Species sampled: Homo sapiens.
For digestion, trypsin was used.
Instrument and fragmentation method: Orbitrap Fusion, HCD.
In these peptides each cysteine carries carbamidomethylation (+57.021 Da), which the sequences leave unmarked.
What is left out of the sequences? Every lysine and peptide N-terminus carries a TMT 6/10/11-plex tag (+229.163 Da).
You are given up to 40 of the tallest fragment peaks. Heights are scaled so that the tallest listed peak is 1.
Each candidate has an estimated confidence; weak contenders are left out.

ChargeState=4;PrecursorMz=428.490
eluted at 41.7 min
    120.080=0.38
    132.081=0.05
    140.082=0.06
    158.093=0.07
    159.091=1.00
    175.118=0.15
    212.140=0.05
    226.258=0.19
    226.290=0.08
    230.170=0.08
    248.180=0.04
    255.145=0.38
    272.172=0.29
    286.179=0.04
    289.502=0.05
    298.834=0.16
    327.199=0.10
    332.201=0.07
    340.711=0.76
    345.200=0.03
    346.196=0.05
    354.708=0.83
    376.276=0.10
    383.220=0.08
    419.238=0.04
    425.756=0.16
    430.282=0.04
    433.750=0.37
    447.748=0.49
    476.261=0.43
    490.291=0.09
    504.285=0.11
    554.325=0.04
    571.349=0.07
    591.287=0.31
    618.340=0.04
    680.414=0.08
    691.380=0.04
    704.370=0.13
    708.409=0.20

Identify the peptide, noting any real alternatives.
* RGQHWLLDGFPR (99%)

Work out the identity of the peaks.
175.118 → y1 +R
272.172 → y2 +P
419.238 → y3 +F
476.261 → y4 +G
591.287 → y5 +D
704.370 → y6 +L
571.349 → b3 +RGQ
286.179 → b3^2
708.409 → b4 +H
354.708 → b4^2
447.748 → b5^2 +W
298.834 → b5^3
504.285 → b6^2 +L
618.340 → b8^2 +LD
158.093 → y1-NH3
255.145 → y2-NH3
554.325 → b3-NH3
691.380 → b4-NH3
346.196 → b4-NH3^2
680.414 → a4
120.080 → immonium F
159.091 → immonium W
230.170 → intact tag

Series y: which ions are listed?
y1, y2, y3, y4, y5 and y6.